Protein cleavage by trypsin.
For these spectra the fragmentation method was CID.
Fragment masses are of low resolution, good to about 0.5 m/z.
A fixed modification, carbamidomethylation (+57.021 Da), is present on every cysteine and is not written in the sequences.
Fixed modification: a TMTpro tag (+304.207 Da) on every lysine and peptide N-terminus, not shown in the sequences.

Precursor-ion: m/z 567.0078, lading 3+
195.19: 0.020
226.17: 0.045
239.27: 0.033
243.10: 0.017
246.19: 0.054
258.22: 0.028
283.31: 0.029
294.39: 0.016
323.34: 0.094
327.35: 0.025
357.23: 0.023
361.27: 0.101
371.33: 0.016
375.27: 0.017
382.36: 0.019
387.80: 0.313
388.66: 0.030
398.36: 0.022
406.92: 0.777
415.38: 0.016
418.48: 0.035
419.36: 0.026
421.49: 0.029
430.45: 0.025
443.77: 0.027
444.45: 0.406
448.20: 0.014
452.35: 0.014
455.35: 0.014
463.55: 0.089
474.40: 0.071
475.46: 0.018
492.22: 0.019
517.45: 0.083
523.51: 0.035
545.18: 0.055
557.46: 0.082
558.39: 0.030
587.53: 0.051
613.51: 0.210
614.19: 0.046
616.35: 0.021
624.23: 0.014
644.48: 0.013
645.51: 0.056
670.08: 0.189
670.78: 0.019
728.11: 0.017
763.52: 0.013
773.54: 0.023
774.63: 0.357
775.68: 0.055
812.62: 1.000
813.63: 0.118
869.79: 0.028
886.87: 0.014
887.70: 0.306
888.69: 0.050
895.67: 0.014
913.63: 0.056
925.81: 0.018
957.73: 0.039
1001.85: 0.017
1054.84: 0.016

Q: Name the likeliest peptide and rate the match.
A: IVQELPQLLDAR [secure]

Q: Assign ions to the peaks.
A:
y2 246.19
y3 361.27
y4 474.40
y5 587.53
y7 812.62
y7^2 406.92
y8^2 463.55
b1 418.48
b2 517.45
b3 645.51
b3^2 323.34
b4 774.63
b4^2 387.80
b5 887.70
b5^2 444.45
b8^2 613.51
b9^2 670.08
y4 13C 475.46
b4 13C 775.68
y7 13C 813.63
b5 13C 888.69

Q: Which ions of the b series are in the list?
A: b1, b2, b3, b4, b5, b8 and b9.

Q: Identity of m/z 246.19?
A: Ion: y2. m/z: 246.19. Corresponds to the last 2 residues (AR), charge 1+.

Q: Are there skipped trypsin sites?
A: None.

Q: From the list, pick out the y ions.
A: y2, y3, y4, y5, y7 and y8.